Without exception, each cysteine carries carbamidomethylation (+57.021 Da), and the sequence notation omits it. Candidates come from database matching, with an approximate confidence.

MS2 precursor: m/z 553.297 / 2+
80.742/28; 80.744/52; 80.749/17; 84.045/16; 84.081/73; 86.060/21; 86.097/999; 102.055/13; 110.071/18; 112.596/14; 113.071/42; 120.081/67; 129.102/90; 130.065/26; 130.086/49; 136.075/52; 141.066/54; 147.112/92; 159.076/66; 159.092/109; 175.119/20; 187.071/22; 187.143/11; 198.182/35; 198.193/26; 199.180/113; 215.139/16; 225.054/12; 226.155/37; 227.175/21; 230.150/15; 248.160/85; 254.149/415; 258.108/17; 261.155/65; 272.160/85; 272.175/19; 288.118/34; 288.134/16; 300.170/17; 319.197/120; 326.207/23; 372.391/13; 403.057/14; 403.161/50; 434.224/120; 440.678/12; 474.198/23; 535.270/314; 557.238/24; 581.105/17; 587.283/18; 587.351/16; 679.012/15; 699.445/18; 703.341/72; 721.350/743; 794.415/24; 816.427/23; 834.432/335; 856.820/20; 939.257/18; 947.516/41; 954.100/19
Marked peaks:
- 147.112: y(1) +K
- 248.160: y(2) +T
- 319.197: y(3) +A
- 434.224: y(4) +D
- 535.270: y(5) +T
- 721.350: y(6) +W
- 834.432: y(7) +L
- 947.516: y(8) +L
- 159.076: b(2) +GT
- 272.160: b(3) +L
- 129.102: y(1)-18
- 130.086: y(1)-17
- 230.150: y(2)-18
- 703.341: y(6)-18
- 816.427: y(7)-18
- 141.066: b(2)-18
- 254.149: b(3)-18
- 187.071: internal DA
- 187.143: internal TL-28
- 199.180: internal LL-28
- 215.139: internal TL
- 227.175: internal LL
- 272.175: internal LW-28
- 288.118: internal TDA
- 288.134: internal WT
- 300.170: internal LW
- 403.161: internal WTD
- 474.198: internal WTDA
- 84.081: imm(K-17)
- 86.097: imm(L/I)
- 159.092: imm(W)
Proposed peptide: GTLLWTDATK (confidence 99%)
Molecular formula: C50H80N12O16 | Calculated mass: 1104.5815 Da | Matched intensity: 84% | Cleavages seen: 8 of 9 | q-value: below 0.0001 | Precursor neutral mass: 1104.579 Da | Order not fixed by the main ion series: G1-T2

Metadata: Species sampled: Schistosoma mansoni. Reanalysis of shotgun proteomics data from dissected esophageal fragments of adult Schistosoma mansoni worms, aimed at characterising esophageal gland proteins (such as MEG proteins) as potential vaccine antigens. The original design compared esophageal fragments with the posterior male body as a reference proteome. The sample: material: esophageal fragment of adult worm; time: adult, 45 days after mouse infection. Digestion of the proteins employed trypsin. Recorded on Q Exactive HF.